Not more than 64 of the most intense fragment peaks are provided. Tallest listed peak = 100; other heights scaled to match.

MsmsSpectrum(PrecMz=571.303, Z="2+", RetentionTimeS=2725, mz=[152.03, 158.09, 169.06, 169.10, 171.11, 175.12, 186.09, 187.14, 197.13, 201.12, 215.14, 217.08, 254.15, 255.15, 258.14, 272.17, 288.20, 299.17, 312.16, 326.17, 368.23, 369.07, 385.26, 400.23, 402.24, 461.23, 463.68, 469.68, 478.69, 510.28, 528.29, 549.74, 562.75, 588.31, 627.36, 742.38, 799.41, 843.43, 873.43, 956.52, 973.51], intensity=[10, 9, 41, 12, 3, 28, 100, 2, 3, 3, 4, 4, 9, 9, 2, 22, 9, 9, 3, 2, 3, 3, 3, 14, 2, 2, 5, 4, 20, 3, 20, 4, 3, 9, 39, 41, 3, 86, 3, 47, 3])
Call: GQITDVQQPR, secure, 99%
Modified residues: none
Elemental formula: C47H80N16O17
Share of listed intensity explained: 73%
Backbone bonds with an ion: 7 of 9
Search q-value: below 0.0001
Protein: Flagellar L-ring protein (flgH, Q5LWX7)
Position in protein: 225-234
Order not fixed by the main ion series: G1-Q2, T4-D5
Fragment assignments: b2 (186.09) | y7 (843.43) | y8 (956.52) | b2-NH3 (169.06) | y5 (627.36) | y1 (175.12) | y2 (272.17) | y4 (528.29) | y3 (400.23) | y2-NH3 (255.15) | a2 (158.09) | b3 (299.17) | internal IT (215.14) | internal TD (217.08) | y4-H2O (510.28) | internal IT-H2O (197.13) | internal IT-CO (187.14)

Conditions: The study covers Alteromonas macleodii and Ruegeria pomeroyi DSS-3. The sample: strain: DSS-3; material: cells; medium: acetate. For digestion, trypsin was used. The instrument in this experiment was Orbitrap Fusion.